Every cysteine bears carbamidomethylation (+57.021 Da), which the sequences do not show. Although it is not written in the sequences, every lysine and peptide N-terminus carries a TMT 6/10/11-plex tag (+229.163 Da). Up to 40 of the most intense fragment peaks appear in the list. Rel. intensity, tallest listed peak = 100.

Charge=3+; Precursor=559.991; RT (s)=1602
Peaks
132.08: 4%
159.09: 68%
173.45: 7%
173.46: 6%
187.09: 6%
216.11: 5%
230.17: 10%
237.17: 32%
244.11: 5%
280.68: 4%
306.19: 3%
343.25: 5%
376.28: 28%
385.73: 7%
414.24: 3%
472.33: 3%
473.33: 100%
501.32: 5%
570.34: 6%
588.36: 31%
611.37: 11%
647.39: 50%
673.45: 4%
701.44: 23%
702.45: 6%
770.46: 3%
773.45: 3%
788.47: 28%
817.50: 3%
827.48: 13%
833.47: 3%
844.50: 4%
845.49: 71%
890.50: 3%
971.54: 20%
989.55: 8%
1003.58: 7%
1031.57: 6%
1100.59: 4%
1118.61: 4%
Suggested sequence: LTGSLSGWSSPK
Probability correct: 99%
Other contenders: none in contention
PTMs: only the fixed ones | Theoretical neutral mass: 1676.9503 Da | Cleavages seen: 10 of 11 | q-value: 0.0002 | From protein: Aconitate hydratase, mitochondrial (ACO2, Q99798) | Location: 234-245 | Taxon: Homo sapiens | Neutral mass: 1676.951 Da | Residues whose order the peaks leave open: T2-G3
What each peak is: 159.09 = imm W | 216.11 = int GW-CO | 230.17 = tag ion | 237.17 = y2++ | 244.11 = int GW | 280.68 = y3++ | 343.25 = b1 | 376.28 = y1 | 473.33 = y2 | 501.32 = b3 | 570.34 = b4-H2O | 588.36 = b4 | 647.39 = y4 | 673.45 = a5 | 701.44 = b5 | 770.46 = b6-H2O | 788.47 = b6 | 817.50 = a7 | 827.48 = b7-H2O | 833.47 = y5 | 845.49 = b7 | 890.50 = y6 | 1003.58 = a8 | 1031.57 = b8 | 1100.59 = b9-H2O | 1118.61 = b9

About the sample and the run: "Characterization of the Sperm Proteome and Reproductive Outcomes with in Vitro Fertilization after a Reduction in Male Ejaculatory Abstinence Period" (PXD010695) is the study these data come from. Organism(s): Homo sapiens. Proteins were digested with trypsin. The instrument was Orbitrap Fusion, and the fragmentation method was HCD.